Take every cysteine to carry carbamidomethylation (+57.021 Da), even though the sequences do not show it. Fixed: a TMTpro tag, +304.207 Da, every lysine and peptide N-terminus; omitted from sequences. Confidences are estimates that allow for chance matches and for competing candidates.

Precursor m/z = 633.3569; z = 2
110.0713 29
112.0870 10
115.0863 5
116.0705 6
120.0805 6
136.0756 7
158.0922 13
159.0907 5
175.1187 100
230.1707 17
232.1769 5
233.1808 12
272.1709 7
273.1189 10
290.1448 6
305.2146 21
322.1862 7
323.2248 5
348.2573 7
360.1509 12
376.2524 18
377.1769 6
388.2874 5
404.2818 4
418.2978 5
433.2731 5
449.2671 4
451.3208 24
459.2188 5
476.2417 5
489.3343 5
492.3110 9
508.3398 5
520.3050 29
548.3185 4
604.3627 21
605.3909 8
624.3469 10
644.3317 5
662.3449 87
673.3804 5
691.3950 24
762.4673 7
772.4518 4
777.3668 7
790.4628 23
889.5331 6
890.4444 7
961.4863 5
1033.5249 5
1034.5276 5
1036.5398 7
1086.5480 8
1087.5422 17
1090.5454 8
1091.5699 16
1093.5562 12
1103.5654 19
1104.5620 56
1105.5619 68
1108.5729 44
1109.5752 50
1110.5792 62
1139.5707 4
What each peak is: 112.0870 is immonium R-NH3, 158.0922 is y1-NH3, 175.1187 is y1, 273.1189 is y2-NH3, 290.1448 is y2, 305.2146 is intact tag, 348.2573 is a1, 360.1509 is y3-NH3, 376.2524 is b1, 377.1769 is y3, 459.2188 is y4-NH3, 476.2417 is y4, 489.3343 is b2, 604.3627 is b3, 624.3469 is p-H2O^2+, 644.3317 is y6-H2O, 662.3449 is y6, 673.3804 is b4-H2O, 691.3950 is b4, 762.4673 is a5, 772.4518 is b5-H2O, 777.3668 is y7, 790.4628 is b5, 889.5331 is b6, 890.4444 is y8, 1091.5699 is b8
Likeliest peptide: ALDSVVSDR [near certain]
Mods: only the fixed ones | Elemental formula: C47[13C]7H93N13[15N]2O19 | Theoretical neutral mass: 1264.6948 Da | Mass error: +3.5 ppm | Cleavages seen: 8 of 8 | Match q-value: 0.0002 | Observed mass: 1264.699 Da

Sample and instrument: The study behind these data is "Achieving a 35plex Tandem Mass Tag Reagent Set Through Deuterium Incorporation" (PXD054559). The sample comes from Homo sapiens. Sample details: material: cells. Digestion: trypsin. Note that fragmentation was by HCD.